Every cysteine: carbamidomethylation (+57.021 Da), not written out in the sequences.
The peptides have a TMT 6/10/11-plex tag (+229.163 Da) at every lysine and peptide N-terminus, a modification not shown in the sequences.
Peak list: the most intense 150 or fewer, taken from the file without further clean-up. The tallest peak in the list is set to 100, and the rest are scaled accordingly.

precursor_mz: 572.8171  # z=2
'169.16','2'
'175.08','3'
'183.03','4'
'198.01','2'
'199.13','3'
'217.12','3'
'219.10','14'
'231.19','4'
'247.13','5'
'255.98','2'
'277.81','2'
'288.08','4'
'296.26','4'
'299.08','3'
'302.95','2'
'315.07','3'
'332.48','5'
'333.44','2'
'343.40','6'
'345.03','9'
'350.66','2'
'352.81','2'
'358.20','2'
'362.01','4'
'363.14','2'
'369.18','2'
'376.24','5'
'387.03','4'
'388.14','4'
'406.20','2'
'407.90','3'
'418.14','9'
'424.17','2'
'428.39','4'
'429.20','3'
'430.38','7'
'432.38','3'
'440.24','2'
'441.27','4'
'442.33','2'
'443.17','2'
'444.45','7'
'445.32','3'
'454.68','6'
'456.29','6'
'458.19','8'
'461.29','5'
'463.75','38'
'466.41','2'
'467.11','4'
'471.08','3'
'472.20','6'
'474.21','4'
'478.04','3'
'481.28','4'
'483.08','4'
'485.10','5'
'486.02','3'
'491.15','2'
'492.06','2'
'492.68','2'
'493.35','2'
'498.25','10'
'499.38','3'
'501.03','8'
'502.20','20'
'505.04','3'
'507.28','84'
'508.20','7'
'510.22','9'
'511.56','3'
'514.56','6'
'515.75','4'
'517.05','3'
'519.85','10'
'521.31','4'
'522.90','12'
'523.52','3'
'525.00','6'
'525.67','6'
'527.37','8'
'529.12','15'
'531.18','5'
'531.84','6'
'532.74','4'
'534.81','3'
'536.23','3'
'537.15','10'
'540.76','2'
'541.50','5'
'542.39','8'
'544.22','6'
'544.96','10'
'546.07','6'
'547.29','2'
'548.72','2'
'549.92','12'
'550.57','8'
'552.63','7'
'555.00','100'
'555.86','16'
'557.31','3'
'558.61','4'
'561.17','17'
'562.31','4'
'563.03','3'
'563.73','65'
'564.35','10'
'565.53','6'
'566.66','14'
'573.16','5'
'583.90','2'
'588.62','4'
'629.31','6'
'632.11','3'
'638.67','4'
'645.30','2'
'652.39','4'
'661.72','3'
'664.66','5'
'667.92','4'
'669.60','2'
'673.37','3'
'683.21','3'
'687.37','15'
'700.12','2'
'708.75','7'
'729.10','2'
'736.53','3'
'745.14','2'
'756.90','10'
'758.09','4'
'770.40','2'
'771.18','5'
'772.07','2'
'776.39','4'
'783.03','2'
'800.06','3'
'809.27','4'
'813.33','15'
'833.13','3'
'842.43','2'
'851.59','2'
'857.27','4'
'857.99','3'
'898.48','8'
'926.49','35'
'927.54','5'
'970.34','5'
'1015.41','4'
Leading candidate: DLPEELSL
P(correct): 95%
Other possibilities: -
Modified residues: only the fixed ones
Chemical formula: C48[13C]4H86N9[15N]O18
Backbone bonds with an ion: 6 of 7
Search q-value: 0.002
Organism: Rattus norvegicus
Residues whose order the peaks leave open: S7-L8
Interpreted peaks: b3+ = 555.00; precursor-H2O++ = 563.73; b6+ = 926.49; b3+ isotope = 555.86; b5+ = 813.33; y6+ = 687.37; y2+ = 219.10; b3-H2O+ = 537.15; b1+ = 345.03; a6+ = 898.48; a3+ = 527.37; b2+ = 458.19; y4+ = 461.29; b6+ isotope = 927.54; b2-H2O+ = 440.24

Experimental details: The biological material was derived from Rattus norvegicus. Sample details: strain: Han Wistar (RjHan:WI); time: 12 weeks on diet; diet: CDAA and CSAA animals mixed in one TMT plex. Proteins were cut into peptides with trypsin. How were the spectra acquired? On Orbitrap Fusion Lumos, using CID. Fragment tolerance: 0.5 m/z.